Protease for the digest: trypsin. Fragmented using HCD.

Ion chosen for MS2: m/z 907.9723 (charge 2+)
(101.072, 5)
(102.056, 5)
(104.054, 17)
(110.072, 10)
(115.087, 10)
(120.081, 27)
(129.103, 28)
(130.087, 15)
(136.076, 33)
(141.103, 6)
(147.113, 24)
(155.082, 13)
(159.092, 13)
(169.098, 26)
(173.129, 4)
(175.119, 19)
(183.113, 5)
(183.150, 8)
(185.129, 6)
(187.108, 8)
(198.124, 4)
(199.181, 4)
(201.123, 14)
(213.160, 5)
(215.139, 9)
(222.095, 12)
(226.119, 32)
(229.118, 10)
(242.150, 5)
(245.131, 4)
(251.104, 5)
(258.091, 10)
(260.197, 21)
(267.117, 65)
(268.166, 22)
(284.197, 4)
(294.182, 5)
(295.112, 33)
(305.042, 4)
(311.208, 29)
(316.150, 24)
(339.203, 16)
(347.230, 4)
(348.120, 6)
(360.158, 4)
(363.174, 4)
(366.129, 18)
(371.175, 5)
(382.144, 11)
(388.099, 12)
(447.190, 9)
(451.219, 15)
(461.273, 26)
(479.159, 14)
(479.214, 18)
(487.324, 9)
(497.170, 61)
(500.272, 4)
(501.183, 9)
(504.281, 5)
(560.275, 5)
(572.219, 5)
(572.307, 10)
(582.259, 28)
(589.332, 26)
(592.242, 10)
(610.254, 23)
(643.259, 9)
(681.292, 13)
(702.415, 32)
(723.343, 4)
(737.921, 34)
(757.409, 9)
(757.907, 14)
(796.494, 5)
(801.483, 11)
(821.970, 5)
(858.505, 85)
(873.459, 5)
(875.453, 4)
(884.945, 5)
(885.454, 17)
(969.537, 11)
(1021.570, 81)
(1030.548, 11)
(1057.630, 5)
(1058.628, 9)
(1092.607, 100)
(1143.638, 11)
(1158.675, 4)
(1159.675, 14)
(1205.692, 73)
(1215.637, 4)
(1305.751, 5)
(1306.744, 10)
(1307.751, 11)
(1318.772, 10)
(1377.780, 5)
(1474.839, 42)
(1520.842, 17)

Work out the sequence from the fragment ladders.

Charge 2+ and m/z 907.9723 put the neutral mass of the precursor at 1813.930 Da.

Reading from the C-terminal end, the y series starts at water plus a proton (19.018):
y1 147.113: +128.095 = K
y2 260.197: +113.084 = L/I
y3 347.230: +87.033 = S
y4 461.273: +114.043 = N
y5 589.332: +128.059 = Q
y6 702.415: +113.083 = L/I
y7 801.483: +99.068 = V
y8 858.505: +57.022 = G
y9 1021.570: +163.065 = Y
y10 1092.607: +71.037 = A
y11 1205.692: +113.085 = L/I
y12 1318.772: +113.080 = L/I
y14 1520.842: +202.070 = maybe A + M, or D + S; order not shown
Gap between the last y ion and the whole peptide (MH+): 294.10 = maybe F + M(+15.99), or M + Y; order not shown

b series, read from the N-terminus, starting from a proton (1.007):
b2 295.112: +294.105 = maybe F + M(+15.99), or M + Y; order not shown
b3 382.144: +87.032 = S
b4 497.170: +115.026 = D
b5 610.254: +113.084 = L/I
b6 723.343: +113.089 = L/I

Combined: [294.105]SDLLAYGVLQNSLK. These steps give only the mass of each gap. I and L are not distinguished.

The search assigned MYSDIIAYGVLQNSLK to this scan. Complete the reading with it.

MY accounts for the 294.105 gap (calc. 294.104).
Peptide mass: 1813.928 Da (calculated).

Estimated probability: 0.99
Ions assigned: 147.113 [y1+], 260.197 [y2+], 347.230 [y3+], 461.273 [y4+], 589.332 [y5+], 702.415 [y6+], 801.483 [y7+], 858.505 [y8+], 1021.570 [y9+], 1092.607 [y10+], 1205.692 [y11+], 1318.772 [y12+], 1520.842 [y14+], 295.112 [b2+], 382.144 [b3+], 497.170 [b4+], 610.254 [b5+], 723.343 [b6+], 129.103 [y1-H2O+], 130.087 [y1-NH3+], 572.307 [y5-NH3+], 479.159 [b4-H2O+], 592.242 [b5-H2O+], 267.117 [a2+], 582.259 [a5+], 173.129 [internal-SL-CO], 183.113 [internal-SL-H2O], 185.129 [internal-IA], 201.123 [internal-SL], 213.160 [internal-VL], 229.118 [internal-DI], 242.150 [internal-LQ], 251.104 [internal-YS], 316.150 [internal-SDI], 348.120 [internal-YSD-H2O], 366.129 [internal-YSD], 479.214 [internal-YSDI], 101.072 [Q immonium], 104.054 [M immonium], 136.076 [Y immonium]